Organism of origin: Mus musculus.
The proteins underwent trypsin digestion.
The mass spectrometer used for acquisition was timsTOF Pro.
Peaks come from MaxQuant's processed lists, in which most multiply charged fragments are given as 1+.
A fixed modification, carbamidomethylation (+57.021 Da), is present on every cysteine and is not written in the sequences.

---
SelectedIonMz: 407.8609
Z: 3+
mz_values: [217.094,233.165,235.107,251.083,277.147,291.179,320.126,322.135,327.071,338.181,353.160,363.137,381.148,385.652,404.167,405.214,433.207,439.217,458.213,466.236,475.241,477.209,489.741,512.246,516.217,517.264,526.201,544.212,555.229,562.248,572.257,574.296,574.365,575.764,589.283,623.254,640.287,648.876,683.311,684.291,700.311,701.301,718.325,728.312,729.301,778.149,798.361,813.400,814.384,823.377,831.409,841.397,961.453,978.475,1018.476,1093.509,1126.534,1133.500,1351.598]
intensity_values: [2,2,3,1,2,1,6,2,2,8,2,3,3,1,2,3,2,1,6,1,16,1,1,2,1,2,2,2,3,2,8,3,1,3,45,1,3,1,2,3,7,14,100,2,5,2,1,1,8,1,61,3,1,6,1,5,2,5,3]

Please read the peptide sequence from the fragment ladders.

The precursor sits at m/z 407.8609 with charge 3+, so the neutral mass is 1220.561 Da.

Start at 19.018 (water plus a proton) and follow the y series from the C-terminus:
y2 338.181: +319.163 = possibly R + Y
y3 475.241: +137.060 = H
y4 589.283: +114.042 = N
y5 718.325: +129.042 = E
y6 831.409: +113.084 = L/I
y7 978.475: +147.066 = F
y8 1093.509: +115.034 = D
Subtract the last y ion from the whole peptide (MH+): 128.06 = possibly Q, or A + G

So far the sequence reads [128.06 Da]DFLENH[319.163 Da], with masses in place of the unread parts. Any L could be I.

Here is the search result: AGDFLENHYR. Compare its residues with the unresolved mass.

AG weighs 128.059, for the gap of 128.06.
YR weighs 319.164, for the gap of 319.163.
The peptide's calculated mass is 1220.557 Da.

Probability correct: 0.99
Peak annotations:
y2 338.181
y3 475.241
y4 589.283
y5 718.325
y6 831.409
y7 978.475
y7^2 489.741
y8 1093.509
y9^2 575.764
y3-17 458.213
y4-17 572.257
y5-18 700.311
y5-17 701.301
y6-18 813.400
y6-17 814.384
y7-17 961.453
y9-17 1133.500
int GDF 320.126
int ENH-18 363.137
int ENH 381.148
int GDFL 433.207
int ENHY 544.212